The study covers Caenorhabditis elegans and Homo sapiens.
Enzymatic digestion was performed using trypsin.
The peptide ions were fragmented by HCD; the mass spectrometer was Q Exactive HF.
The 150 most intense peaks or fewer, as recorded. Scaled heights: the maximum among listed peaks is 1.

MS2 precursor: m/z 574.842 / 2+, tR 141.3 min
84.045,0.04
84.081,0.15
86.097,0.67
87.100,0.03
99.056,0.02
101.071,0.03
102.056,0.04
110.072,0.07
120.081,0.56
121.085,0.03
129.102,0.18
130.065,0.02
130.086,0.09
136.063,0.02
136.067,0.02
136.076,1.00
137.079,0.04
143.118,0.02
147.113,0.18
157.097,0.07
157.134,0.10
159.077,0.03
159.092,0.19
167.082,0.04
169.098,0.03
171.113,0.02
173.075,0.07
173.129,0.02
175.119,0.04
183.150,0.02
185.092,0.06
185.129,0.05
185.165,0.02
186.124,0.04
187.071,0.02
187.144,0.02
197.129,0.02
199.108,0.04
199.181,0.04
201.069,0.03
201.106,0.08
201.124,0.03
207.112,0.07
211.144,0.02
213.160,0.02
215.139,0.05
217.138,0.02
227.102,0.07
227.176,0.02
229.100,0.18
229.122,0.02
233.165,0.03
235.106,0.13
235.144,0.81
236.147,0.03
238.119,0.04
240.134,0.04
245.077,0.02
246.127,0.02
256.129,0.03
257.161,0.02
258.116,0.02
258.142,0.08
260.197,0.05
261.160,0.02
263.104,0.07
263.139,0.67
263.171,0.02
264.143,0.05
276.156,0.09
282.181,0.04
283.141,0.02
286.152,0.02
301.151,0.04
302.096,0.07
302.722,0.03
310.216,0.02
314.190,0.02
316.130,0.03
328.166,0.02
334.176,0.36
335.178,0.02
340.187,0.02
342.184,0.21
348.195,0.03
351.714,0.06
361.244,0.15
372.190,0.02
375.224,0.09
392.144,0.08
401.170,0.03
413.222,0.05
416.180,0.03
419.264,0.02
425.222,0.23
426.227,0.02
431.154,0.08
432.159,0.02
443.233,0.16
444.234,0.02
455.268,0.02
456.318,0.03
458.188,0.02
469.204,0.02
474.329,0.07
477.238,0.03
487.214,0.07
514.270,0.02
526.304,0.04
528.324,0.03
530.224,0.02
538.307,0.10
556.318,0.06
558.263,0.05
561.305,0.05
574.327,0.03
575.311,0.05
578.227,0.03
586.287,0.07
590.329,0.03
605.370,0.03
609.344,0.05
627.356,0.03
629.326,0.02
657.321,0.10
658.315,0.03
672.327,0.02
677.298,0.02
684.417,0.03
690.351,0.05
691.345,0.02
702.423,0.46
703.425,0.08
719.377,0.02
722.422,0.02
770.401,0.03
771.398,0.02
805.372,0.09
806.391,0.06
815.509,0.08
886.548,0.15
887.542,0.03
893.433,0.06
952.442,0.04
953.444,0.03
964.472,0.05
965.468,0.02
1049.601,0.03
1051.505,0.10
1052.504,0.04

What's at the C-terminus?
Residue: lysine (K).

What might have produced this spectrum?
VYALPMLTIK - 0.99

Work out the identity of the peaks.
84.081 Imm-K-NH3; 86.097 Imm-L/I; 87.100 Imm-L/I 13C; 129.102 y1-H2O; 130.086 y1-NH3; 136.076 Imm-Y; 137.079 Imm-Y 13C; 147.113 y1; 157.134 internal AL-CO; 183.150 internal LP-CO; 185.129 internal AL; 187.144 internal LT-CO; 197.129 internal LT-H2O; 201.106 internal PM-CO; 207.112 internal YA-CO; 211.144 internal LP; 215.139 internal LT; 229.100 internal PM; 235.106 internal YA; 235.144 a2; 236.147 a2 13C; 260.197 y2; 263.139 b2; 264.143 b2 13C; 282.181 internal ALP; 334.176 b3; 335.178 b3 13C; 342.184 internal LPM; 348.195 internal YAL; 351.714 y6 2+; 361.244 y3; 413.222 internal ALPM; 443.233 internal PMLT; 444.234 internal PMLT 13C; 455.268 internal LPML; 456.318 y4-H2O; 474.329 y4; 526.304 b5-H2O; 556.318 internal PMLTI; 605.370 y5; 684.417 y6-H2O; 702.423 y6; 703.425 y6 13C; 815.509 y7; 886.548 y8; 1049.601 y9

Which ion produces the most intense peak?
At m/z 136.076 the ion is Imm-Y, which denotes the immonium ion of tyrosine.

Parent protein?
Leucine--tRNA ligase (lars-1, Q09996, Caenorhabditis elegans), residues 373 to 382.